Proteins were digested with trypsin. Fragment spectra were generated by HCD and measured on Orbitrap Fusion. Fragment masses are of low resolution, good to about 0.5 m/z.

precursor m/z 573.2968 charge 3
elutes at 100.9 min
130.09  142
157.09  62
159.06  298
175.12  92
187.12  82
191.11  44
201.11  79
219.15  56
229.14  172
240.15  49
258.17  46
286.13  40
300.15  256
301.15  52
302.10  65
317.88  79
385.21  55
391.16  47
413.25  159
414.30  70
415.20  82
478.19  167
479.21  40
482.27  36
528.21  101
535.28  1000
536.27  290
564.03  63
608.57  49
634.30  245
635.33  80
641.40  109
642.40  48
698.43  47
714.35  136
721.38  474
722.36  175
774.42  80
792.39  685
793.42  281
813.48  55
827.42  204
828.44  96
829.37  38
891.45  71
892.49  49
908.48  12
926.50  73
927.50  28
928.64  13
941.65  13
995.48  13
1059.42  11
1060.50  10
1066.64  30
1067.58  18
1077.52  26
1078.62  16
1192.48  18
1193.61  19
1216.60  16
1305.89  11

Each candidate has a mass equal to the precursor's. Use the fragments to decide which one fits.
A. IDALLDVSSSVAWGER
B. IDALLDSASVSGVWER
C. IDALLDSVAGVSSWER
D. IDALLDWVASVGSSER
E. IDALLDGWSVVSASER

Answer: D, IDALLDWVASVGSSER. Count of matched b and y ions: 10 for A, 8 for B, 10 for C, 18 for D and 10 for E.

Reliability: high
Matched peaks: y1-18 157.09, imm W 159.06, y1 175.12, a2 201.11, b2 229.14, y2-18 286.13, b3 300.15, y6^2 317.88, a4 385.21, y3 391.16, b4 413.25, y4 478.19, y4+i 479.21, y5 535.28, y5+i 536.27, y6 634.30, y6+i 635.33, b6 641.40, b6+i 642.40, y7 721.38, y7+i 722.36, y8-18 774.42, y8 792.39, y8+i 793.42, b7 827.42, b7+i 828.44, y9 891.45, y9+i 892.49, b8 926.50, b8+i 927.50, b10-18 1066.64, b10-18+i 1067.58, y10 1077.52, y10+i 1078.62, y11 1192.48